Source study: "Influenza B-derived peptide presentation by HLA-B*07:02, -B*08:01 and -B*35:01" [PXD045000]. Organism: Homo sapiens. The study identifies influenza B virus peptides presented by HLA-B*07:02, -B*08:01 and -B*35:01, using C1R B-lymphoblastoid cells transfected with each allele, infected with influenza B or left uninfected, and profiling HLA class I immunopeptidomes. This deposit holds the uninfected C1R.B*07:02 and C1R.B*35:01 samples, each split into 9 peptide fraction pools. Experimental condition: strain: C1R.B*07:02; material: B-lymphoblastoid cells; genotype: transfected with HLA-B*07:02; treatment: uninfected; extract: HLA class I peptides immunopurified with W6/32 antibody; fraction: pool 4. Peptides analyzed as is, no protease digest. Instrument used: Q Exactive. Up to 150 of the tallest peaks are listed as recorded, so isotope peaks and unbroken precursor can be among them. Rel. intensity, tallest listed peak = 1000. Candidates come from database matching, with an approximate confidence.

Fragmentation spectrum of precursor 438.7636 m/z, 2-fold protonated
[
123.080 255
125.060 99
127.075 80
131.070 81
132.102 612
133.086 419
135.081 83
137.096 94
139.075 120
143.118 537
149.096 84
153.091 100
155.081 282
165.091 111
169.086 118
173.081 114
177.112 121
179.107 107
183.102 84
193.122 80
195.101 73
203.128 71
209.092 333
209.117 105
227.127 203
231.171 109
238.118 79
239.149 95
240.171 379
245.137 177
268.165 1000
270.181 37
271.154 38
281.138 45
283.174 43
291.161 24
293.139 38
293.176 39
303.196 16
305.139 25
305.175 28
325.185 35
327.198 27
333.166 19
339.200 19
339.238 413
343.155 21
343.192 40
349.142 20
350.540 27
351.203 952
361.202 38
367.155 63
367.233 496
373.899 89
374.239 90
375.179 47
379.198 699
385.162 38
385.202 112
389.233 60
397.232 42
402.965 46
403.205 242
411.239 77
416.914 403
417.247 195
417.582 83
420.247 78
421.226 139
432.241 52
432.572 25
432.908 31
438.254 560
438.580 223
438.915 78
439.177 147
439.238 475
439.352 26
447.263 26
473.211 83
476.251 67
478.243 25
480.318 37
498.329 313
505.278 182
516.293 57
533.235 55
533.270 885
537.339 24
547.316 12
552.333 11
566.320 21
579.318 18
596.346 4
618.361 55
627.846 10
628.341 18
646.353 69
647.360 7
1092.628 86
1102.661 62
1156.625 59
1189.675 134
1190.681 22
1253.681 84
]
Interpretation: (pyro)-QPGLPGLVL (near certain, 99%)
Mods: cyclisation to pyroglutamate on the N-terminus
Theoretical neutral mass: 875.5117 Da
Intensity explained: 39%
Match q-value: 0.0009
From protein: DNA replication factor Cdt1 (CDT1, Q9H211)
Protein positions: 178-186
Species: Homo sapiens
Peak identities: 268.17 -> internal PGL, 351.20 -> a4, 533.27 -> b6, 379.20 -> b4, 132.10 -> y1, 367.23 -> internal PGLV, 209.09 -> b2, 498.33 -> y5, 505.28 -> a6, 231.17 -> y2, 238.12 -> a3, 646.35 -> b7, 476.25 -> b5, 618.36 -> a7, 270.18 -> internal GLV, 325.19 -> internal GLPG, 628.34 -> b7-H2O, 647.36 -> b7 isotope